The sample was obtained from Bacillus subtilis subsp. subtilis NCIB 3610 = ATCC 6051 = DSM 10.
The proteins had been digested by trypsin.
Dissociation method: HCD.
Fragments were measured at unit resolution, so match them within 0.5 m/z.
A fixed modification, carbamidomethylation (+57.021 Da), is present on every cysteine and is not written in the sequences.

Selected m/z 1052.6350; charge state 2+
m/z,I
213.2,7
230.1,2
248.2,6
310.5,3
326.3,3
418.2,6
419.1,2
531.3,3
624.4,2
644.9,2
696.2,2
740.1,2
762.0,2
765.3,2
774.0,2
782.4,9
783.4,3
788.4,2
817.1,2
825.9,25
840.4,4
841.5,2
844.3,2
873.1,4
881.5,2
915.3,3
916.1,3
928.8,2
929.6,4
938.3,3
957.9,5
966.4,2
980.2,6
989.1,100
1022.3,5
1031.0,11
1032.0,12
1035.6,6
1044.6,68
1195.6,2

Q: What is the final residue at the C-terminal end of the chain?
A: K (lysine).

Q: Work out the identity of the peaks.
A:
  248.2 y_2 +TK
  418.2 y_4 +GI
  531.3 y_5 +L
  840.4 y_8 +PVL
  825.9 y_16^2
  213.2 b_2 +VL
  326.3 b_3 +L
  782.4 b_7
  230.1 y_2-H2O
  1035.6 y_10-H2O
  765.3 b_7-NH3
  419.1 y_4 M+1
  783.4 b_7 M+1
  841.5 y_8 M+1

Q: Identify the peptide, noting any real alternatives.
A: VLLEGNRPATGRPVLLGITK [99%]

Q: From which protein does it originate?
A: DNA-directed RNA polymerase subunit beta' (rpoC, P37871), residues 1106 to 1125.